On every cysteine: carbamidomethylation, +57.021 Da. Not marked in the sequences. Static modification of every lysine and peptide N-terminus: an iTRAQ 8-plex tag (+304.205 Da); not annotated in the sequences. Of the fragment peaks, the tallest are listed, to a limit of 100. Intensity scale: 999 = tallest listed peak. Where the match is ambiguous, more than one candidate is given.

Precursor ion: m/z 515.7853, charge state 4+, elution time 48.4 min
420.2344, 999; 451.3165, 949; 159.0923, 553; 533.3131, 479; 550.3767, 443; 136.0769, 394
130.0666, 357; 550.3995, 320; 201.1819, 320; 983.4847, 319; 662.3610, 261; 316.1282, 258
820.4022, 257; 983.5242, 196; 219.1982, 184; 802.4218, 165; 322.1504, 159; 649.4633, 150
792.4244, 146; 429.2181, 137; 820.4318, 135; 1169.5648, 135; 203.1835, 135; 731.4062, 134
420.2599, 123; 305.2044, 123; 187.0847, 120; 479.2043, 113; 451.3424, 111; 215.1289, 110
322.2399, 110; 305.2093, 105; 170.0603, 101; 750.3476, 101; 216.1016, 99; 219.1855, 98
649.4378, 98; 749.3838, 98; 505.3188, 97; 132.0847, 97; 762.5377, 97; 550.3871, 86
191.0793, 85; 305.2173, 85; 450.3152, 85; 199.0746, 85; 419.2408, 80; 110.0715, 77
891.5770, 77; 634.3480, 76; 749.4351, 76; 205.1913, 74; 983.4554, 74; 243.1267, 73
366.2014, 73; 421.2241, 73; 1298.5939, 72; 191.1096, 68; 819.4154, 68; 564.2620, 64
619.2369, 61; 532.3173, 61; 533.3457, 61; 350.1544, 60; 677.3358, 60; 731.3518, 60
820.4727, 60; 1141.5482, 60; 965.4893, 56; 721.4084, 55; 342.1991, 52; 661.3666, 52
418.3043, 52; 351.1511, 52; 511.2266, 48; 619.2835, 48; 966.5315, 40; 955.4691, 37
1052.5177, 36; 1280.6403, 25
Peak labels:
136.0769	immonium Y
159.0923	immonium W
305.2093	cleaved tag
316.1282	int WE
342.1991	int ELV
420.2344	b1
451.3165	y1
505.3188	a2
533.3131	b2
550.3871	y2
649.4633	y3
662.3610	b3
749.3838	b4
762.5377	y4
802.4218	b5-H2O
820.4318	b5
891.5770	y5
965.4893	b6-H2O
983.4847	b6
1169.5648	b7
1298.5939	b8
Putative IDs:
1) DIESAYWELVVK (99%)
Mods: only the fixed ones
Elemental formula: C82[13C]14H150N20[15N]2O27
Monoisotopic mass: 2059.1451 Da
Precursor error: -16.0 ppm
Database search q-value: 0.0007
Stretches of unproven order: none

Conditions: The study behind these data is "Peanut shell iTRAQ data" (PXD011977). Organism of origin: Arachis hypogaea. Experimental condition: run type: fraction series; material: shell; extract: high-pH reversed-phase peptide fraction; itraq channels: mixed treatment conditions. Enzyme used for proteolysis: trypsin. MS used: TripleTOF 5600.